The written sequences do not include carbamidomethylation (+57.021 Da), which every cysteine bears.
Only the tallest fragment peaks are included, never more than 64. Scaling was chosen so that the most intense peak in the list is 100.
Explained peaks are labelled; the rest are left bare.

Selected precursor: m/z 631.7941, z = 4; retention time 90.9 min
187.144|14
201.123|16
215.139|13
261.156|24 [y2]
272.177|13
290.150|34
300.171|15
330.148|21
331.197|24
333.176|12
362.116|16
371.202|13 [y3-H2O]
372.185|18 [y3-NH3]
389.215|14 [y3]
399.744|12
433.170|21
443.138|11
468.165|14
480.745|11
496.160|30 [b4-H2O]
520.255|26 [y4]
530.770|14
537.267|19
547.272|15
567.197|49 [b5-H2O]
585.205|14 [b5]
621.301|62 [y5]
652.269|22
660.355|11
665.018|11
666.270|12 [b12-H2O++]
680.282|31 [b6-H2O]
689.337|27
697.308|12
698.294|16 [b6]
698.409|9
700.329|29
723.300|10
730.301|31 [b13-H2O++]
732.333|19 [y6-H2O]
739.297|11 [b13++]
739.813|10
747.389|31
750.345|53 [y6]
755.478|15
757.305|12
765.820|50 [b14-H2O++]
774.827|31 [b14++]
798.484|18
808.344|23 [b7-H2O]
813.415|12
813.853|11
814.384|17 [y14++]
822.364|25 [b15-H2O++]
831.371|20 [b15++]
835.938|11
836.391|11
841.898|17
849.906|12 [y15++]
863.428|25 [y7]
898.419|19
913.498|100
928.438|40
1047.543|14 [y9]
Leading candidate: ECSHALQAEDAHQALLETMQNK (99%)
Modified residues: only the fixed ones
Molecular formula: C103H166N32O38S2
Monoisotopic mass: 2523.1482 Da
Bond coverage: 12 of 21
Species: Homo sapiens
Precursor neutral mass: 2523.147 Da

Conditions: Material from Homo sapiens was analysed. The digestion used trypsin. The technique used to fragment the peptides was HCD.